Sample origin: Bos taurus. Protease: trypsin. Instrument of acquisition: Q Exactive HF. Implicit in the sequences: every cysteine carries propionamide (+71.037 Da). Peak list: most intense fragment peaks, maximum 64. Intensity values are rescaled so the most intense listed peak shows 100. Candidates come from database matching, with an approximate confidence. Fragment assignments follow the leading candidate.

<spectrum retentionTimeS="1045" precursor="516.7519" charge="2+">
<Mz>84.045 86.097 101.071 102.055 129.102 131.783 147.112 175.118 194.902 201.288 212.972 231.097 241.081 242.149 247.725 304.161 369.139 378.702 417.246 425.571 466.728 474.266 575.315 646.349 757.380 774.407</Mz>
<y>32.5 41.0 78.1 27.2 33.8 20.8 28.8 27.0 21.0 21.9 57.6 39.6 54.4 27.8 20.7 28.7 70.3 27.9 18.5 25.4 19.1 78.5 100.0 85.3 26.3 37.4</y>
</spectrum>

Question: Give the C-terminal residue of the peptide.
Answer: R, that is, arginine.

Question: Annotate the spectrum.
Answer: 175.118 y1 +R; 304.161 y2 +E; 417.246 y3 +L; 474.266 y4 +G; 575.315 y5 +T; 646.349 y6 +A; 774.407 y7 +Q; 757.380 y7-17; 378.702 y7-18^2; 241.081 b2-18; 369.139 b3-18; 102.055 a1; 231.097 a2; 84.045 imm E-18; 86.097 imm L/I; 101.071 imm Q

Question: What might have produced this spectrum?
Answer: EEQATGLER
Certainty: secure, 99%

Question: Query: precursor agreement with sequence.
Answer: Error in ppm: +0.9 (calculated m/z 516.7515).

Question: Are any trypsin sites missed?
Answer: Missed sites: 0.